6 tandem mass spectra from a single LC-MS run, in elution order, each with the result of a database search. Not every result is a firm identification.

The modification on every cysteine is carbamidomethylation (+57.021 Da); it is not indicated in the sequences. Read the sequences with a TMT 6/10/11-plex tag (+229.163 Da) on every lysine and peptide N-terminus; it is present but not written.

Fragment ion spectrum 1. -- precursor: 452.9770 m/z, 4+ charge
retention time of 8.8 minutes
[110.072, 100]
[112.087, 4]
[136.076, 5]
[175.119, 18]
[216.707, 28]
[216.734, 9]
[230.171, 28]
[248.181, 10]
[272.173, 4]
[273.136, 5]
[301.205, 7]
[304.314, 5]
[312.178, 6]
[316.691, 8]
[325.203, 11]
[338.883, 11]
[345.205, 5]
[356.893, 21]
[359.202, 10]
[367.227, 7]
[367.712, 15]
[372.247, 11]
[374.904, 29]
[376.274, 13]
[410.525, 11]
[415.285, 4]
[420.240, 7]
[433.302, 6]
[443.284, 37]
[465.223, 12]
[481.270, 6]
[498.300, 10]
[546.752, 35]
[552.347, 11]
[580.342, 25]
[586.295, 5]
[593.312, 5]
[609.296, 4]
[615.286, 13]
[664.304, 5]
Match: AAAHHYGAQCDK and a sodium ion in place of a proton (+21.982 Da), position not fixed by the fragments
Conf.: 0.90
Annotated peaks:
[110.072, 100] imm. H
[112.087, 4] none
[136.076, 5] imm. Y
[175.119, 18] none
[216.707, 28] none
[216.734, 9] none
[230.171, 28] tag ion
[248.181, 10] none
[272.173, 4] none
[273.136, 5] none
[301.205, 7] b_1
[304.314, 5] none
[312.178, 6] none
[316.691, 8] none
[325.203, 11] none
[338.883, 11] none
[345.205, 5] none
[356.893, 21] none
[359.202, 10] b_5++
[367.227, 7] none
[367.712, 15] none
[372.247, 11] b_2
[374.904, 29] none
[376.274, 13] y_1
[410.525, 11] y_8+++
[415.285, 4] a_3
[420.240, 7] none
[433.302, 6] none
[443.284, 37] b_3
[465.223, 12] y_6++
[481.270, 6] none
[498.300, 10] none
[546.752, 35] y_7++
[552.347, 11] a_4
[580.342, 25] b_4
[586.295, 5] none
[593.312, 5] none
[609.296, 4] none
[615.286, 13] y_8++
[664.304, 5] none

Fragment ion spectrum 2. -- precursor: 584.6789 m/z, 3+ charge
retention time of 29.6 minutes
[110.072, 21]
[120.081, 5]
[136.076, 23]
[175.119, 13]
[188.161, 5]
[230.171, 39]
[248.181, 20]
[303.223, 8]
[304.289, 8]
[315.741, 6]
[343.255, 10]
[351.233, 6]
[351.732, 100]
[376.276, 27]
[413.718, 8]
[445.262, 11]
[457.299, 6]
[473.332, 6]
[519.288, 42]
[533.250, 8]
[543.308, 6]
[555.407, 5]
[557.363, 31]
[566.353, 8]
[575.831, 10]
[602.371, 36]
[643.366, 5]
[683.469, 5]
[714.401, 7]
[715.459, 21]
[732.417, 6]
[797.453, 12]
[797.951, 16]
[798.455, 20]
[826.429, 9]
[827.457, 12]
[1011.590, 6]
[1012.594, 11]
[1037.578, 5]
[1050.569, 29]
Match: KN(deam)GYDLPEK
Conf.: 0.95
Annotated peaks:
[110.072, 21] none
[120.081, 5] none
[136.076, 23] imm. Y
[175.119, 13] none
[188.161, 5] none
[230.171, 39] tag ion
[248.181, 20] none
[303.223, 8] none
[304.289, 8] none
[315.741, 6] none
[343.255, 10] none
[351.233, 6] none
[351.732, 100] b_2++
[376.276, 27] y_1
[413.718, 8] none
[445.262, 11] none
[457.299, 6] none
[473.332, 6] none
[519.288, 42] b_5++
[533.250, 8] none
[543.308, 6] none
[555.407, 5] none
[557.363, 31] none
[566.353, 8] none
[575.831, 10] b_6++
[602.371, 36] y_3
[643.366, 5] none
[683.469, 5] none
[714.401, 7] none
[715.459, 21] y_4
[732.417, 6] none
[797.453, 12] none
[797.951, 16] none
[798.455, 20] none
[826.429, 9] none
[827.457, 12] none
[1011.590, 6] none
[1012.594, 11] none
[1037.578, 5] b_5
[1050.569, 29] y_7

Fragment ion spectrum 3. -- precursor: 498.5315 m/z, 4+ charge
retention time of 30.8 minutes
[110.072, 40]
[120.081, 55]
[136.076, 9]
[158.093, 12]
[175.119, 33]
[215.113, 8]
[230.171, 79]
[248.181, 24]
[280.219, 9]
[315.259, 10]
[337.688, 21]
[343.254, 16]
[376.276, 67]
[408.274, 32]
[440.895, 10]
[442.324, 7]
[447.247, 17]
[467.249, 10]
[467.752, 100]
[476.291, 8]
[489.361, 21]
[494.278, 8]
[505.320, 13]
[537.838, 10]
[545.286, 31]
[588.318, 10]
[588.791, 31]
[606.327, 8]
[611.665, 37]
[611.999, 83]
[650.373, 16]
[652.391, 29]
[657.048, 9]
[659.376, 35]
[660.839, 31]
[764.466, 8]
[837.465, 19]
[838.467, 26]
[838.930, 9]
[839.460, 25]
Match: KIDASQTDFEK and a sodium ion in place of a proton (+21.982 Da), position not fixed by the fragments
Conf.: 0.35
Annotated peaks:
[110.072, 40] none
[120.081, 55] imm. F
[136.076, 9] none
[158.093, 12] none
[175.119, 33] none
[215.113, 8] none
[230.171, 79] tag ion
[248.181, 24] none
[280.219, 9] none
[315.259, 10] none
[337.688, 21] none
[343.254, 16] none
[376.276, 67] y_1
[408.274, 32] b_3++
[440.895, 10] none
[442.324, 7] none
[447.247, 17] none
[467.249, 10] none
[467.752, 100] none
[476.291, 8] none
[489.361, 21] none
[494.278, 8] p-NH3++++
[505.320, 13] y_2
[537.838, 10] none
[545.286, 31] none
[588.318, 10] none
[588.791, 31] y_8++
[606.327, 8] none
[611.665, 37] none
[611.999, 83] none
[650.373, 16] none
[652.391, 29] y_3
[657.048, 9] none
[659.376, 35] none
[660.839, 31] none
[764.466, 8] none
[837.465, 19] none
[838.467, 26] none
[838.930, 9] none
[839.460, 25] none

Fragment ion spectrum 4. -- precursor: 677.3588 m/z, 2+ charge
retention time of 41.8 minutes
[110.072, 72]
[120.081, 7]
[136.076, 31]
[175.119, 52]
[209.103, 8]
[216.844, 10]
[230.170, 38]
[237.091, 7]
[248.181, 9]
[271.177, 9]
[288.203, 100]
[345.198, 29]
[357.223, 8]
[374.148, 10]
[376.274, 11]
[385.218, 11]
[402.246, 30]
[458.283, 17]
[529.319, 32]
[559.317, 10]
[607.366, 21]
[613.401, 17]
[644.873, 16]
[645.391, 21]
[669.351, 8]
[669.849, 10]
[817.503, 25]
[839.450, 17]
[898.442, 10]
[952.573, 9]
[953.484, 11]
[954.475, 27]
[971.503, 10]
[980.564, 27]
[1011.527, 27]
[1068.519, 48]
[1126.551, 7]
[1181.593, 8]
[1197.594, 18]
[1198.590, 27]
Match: YTLPLYHAM(ox)
Conf.: 0.40
Annotated peaks:
[110.072, 72] imm. H
[120.081, 7] none
[136.076, 31] imm. Y
[175.119, 52] none
[209.103, 8] none
[216.844, 10] none
[230.170, 38] tag ion
[237.091, 7] y_2
[248.181, 9] none
[271.177, 9] none
[288.203, 100] none
[345.198, 29] none
[357.223, 8] none
[374.148, 10] y_3
[376.274, 11] none
[385.218, 11] none
[402.246, 30] none
[458.283, 17] none
[529.319, 32] none
[559.317, 10] b_7++
[607.366, 21] b_3
[613.401, 17] none
[644.873, 16] none
[645.391, 21] none
[669.351, 8] none
[669.849, 10] none
[817.503, 25] b_5
[839.450, 17] none
[898.442, 10] none
[952.573, 9] a_6
[953.484, 11] none
[954.475, 27] none
[971.503, 10] none
[980.564, 27] b_6
[1011.527, 27] none
[1068.519, 48] none
[1126.551, 7] none
[1181.593, 8] none
[1197.594, 18] none
[1198.590, 27] none

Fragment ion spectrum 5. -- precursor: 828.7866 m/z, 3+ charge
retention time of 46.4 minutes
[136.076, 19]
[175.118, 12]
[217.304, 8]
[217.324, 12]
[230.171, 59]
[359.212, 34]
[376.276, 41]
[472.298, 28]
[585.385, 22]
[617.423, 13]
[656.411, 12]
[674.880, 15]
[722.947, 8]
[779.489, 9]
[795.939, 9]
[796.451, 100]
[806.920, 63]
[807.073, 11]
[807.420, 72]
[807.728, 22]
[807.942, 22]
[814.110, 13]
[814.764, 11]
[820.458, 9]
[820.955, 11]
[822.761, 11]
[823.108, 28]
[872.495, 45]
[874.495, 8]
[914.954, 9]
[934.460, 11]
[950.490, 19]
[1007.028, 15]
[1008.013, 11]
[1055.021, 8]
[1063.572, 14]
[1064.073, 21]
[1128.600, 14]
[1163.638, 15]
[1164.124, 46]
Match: EIIATDYTPQNLQELQK plus a sodium ion in place of a proton (+21.982 Da), site not determined
Conf.: 0.90
Annotated peaks:
[136.076, 19] imm. Y
[175.118, 12] none
[217.304, 8] none
[217.324, 12] none
[230.171, 59] tag ion
[359.212, 34] b_1
[376.276, 41] y_1
[472.298, 28] b_2
[585.385, 22] b_3
[617.423, 13] y_3
[656.411, 12] b_4
[674.880, 15] y_9++
[722.947, 8] none
[779.489, 9] none
[795.939, 9] none
[796.451, 100] none
[806.920, 63] y_11++
[807.073, 11] none
[807.420, 72] y_11++ isotope
[807.728, 22] none
[807.942, 22] none
[814.110, 13] none
[814.764, 11] none
[820.458, 9] none
[820.955, 11] none
[822.761, 11] none
[823.108, 28] p-NH3+++
[872.495, 45] b_6
[874.495, 8] none
[914.954, 9] y_13++
[934.460, 11] none
[950.490, 19] y_14++
[1007.028, 15] y_15++
[1008.013, 11] none
[1055.021, 8] none
[1063.572, 14] y_16++
[1064.073, 21] y_16++ isotope
[1128.600, 14] none
[1163.638, 15] none
[1164.124, 46] none

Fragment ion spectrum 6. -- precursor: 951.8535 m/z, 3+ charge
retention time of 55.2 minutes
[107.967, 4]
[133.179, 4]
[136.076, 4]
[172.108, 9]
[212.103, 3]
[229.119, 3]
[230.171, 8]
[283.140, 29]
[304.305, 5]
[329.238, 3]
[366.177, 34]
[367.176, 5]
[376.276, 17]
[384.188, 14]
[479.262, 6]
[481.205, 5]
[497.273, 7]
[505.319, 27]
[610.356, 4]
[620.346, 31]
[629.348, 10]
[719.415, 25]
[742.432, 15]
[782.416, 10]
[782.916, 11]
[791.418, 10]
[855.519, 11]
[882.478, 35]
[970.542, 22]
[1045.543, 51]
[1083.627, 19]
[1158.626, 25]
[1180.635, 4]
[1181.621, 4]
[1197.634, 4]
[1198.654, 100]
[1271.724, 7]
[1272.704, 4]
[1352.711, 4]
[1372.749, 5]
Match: VNGELLDLDPGQTLIYYVDEK isolated at M+1
Conf.: 0.99
Annotated peaks:
[107.967, 4] none
[133.179, 4] none
[136.076, 4] imm. Y
[172.108, 9] none
[212.103, 3] none
[229.119, 3] internal-LD
[230.171, 8] tag ion
[283.140, 29] internal-PGQ
[304.305, 5] none
[329.238, 3] b_1
[366.177, 34] none
[367.176, 5] none
[376.276, 17] y_1
[384.188, 14] internal-PGQT
[479.262, 6] none
[481.205, 5] none
[497.273, 7] internal-PGQTL
[505.319, 27] y_2
[610.356, 4] internal-PGQTLI
[620.346, 31] y_3
[629.348, 10] b_4
[719.415, 25] y_4
[742.432, 15] b_5
[782.416, 10] none
[782.916, 11] none
[791.418, 10] none
[855.519, 11] b_6
[882.478, 35] y_5
[970.542, 22] b_7
[1045.543, 51] y_6
[1083.627, 19] b_8
[1158.626, 25] y_7
[1180.635, 4] b_9-H2O
[1181.621, 4] b_9-NH3
[1197.634, 4] none
[1198.654, 100] b_9
[1271.724, 7] none
[1272.704, 4] none
[1352.711, 4] none
[1372.749, 5] y_9

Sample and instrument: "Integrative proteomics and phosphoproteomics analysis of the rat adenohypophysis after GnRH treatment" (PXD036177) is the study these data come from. Derived from Rattus norvegicus. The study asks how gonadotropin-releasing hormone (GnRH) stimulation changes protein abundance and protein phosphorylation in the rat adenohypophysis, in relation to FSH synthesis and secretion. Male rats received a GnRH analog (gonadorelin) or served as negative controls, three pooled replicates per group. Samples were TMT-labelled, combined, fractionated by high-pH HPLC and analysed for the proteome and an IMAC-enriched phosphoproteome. Recorded for this sample: material: adenohypophysis; multiplexed conditions: negative control and GnRH (gonadorelin) treated. Peptides were generated by digestion with trypsin. The peptide ions were fragmented by HCD; the mass spectrometer was Q Exactive HF.